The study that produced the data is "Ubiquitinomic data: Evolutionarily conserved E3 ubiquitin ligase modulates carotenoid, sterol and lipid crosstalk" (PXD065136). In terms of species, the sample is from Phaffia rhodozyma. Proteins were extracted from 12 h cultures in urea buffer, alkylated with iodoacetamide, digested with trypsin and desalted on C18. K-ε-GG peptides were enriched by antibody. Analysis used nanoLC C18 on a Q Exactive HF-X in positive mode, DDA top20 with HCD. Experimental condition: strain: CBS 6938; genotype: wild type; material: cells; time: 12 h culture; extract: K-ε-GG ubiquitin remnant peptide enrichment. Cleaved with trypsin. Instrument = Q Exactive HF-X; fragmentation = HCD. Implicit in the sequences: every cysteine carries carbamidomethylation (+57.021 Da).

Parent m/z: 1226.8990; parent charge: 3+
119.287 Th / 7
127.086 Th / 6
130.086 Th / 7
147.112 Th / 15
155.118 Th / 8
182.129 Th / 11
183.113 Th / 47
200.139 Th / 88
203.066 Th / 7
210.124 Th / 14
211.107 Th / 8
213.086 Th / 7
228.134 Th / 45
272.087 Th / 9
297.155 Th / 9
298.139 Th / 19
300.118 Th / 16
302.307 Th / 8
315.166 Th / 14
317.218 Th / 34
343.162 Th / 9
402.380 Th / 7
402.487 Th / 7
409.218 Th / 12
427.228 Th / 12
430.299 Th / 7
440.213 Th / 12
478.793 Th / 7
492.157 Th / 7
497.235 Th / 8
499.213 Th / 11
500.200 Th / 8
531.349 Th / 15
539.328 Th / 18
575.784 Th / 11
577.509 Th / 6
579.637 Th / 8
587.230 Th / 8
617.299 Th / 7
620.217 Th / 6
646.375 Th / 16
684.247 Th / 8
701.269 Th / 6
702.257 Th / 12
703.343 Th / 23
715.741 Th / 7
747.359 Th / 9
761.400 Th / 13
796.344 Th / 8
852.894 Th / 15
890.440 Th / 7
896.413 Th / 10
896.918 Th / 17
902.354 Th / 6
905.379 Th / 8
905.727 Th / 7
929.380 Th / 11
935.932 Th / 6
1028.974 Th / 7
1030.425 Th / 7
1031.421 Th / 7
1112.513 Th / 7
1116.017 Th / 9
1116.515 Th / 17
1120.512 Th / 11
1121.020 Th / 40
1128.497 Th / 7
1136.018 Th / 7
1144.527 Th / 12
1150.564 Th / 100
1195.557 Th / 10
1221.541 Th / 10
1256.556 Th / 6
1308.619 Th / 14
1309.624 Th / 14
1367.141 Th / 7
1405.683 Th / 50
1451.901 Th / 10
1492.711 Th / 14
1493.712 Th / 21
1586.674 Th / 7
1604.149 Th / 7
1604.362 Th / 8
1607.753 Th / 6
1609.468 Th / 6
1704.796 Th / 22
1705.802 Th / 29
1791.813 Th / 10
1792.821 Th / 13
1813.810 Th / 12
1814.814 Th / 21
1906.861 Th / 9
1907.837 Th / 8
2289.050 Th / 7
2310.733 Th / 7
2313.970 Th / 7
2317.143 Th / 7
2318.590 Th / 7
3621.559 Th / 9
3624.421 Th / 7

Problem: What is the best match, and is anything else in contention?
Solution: QVSSDSDLDTK[GG]TGPGGLDSPDSPGTPYEDDTIGIK
How sure: 99%
Not ruled out: n/a

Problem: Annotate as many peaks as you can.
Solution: y1 147.112, y3 317.218, y4 430.299, y5 531.349, y6 646.375, y7 761.400, y8 890.440, y10 1150.564, y10^2 575.784, y12 1308.619, y13 1405.683, y13^2 703.343, y14 1492.711, y15 1607.753, y16 1704.796, y16^2 852.894, y17 1791.813, y17^2 896.413, y18 1906.861, y22^2 1116.017, y23^2 1144.527, b2 228.134, b3 315.166, y1-17 130.086, y11-18^2 617.299, y23-17^2 1136.018, b2-18 210.124, b2-17 211.107, b3-18 297.155, b3-17 298.139, b5-18 499.213, b5-17 500.200, b6-17 587.230, b7-18 701.269, b7-17 702.257, b9-18 929.380, b10-18 1030.425, b10-17 1031.421, b18-17^2 935.932, b22-18^2 1128.497, b25-17^2 1256.556, a2 200.139, int. SD 203.066, int. PD 213.086, int. DSP 300.118, int. GGLD 343.162, int. PGGLD 440.213, int. PYEDD 620.217, y17^2 iso1 896.918, y22^2 iso1 1116.515, y12 iso1 1309.624, y14 iso1 1493.712, y16 iso1 1705.802, y17 iso1 1792.821

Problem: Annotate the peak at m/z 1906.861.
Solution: The signal at m/z 1906.861 corresponds to y18, namely the last 18 residues (DSPDSPGTPYEDDTIGIK), charge 1+.

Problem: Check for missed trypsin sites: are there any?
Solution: Missed cleavages: none.